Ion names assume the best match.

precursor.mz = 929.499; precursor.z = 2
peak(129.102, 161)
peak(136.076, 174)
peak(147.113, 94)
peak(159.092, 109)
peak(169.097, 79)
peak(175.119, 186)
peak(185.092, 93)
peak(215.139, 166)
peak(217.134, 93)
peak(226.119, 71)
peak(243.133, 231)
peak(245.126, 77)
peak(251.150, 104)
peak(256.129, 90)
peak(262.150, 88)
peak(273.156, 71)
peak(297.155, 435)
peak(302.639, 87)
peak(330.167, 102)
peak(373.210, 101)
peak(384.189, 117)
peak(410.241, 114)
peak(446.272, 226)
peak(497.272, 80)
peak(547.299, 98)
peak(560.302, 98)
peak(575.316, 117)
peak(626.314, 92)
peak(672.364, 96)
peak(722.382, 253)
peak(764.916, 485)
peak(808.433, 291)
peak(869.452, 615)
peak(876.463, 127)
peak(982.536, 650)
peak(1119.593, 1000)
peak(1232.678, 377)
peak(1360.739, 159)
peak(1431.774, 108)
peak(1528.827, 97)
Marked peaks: 169.097 -> PA internal | 175.119 -> y1 | 185.092 -> SP internal | 215.139 -> a2 | 243.133 -> b2 | 245.126 -> y2-NH3 | 251.150 -> LH internal | 256.129 -> SPA internal | 262.150 -> y2 | 297.155 -> PAQ internal | 330.167 -> b3 | 384.189 -> SPAQ internal | 410.241 -> PAQL internal | 446.272 -> y4 | 547.299 -> PAQLH internal | 560.302 -> y9++ | 575.316 -> y5 | 626.314 -> b6 | 672.364 -> y11-NH3++ | 722.382 -> y6 | 764.916 -> y13++ | 808.433 -> y14++ | 869.452 -> y7 | 876.463 -> b8 | 982.536 -> y8 | 1119.593 -> y9 | 1232.678 -> y10 | 1360.739 -> y11 | 1431.774 -> y12 | 1528.827 -> y13
Leading candidate: LESPAQLHLFFEALSR
Reliability: 99%
Not ruled out: none
Modifications: none | Elemental formula: C86H132N22O24 | Theoretical neutral mass: 1856.9785 Da | Cleavages seen: 13 of 15 | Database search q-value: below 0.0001 | Protein: E1 ubiquitin-activating enzyme (EmuJ_000711500, A0A068Y8K3) | Position in protein: 331-346 | Taxon: Echinococcus multilocularis

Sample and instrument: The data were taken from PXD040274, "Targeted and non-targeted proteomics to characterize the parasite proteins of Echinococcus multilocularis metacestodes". The sample originates from Echinococcus multilocularis. The sample: material: metacestode vesicle tissue; method: nanoLC C18, Q Exactive, data-dependent label-free. Protein digestion was performed with trypsin. Ion dissociation was performed by HCD.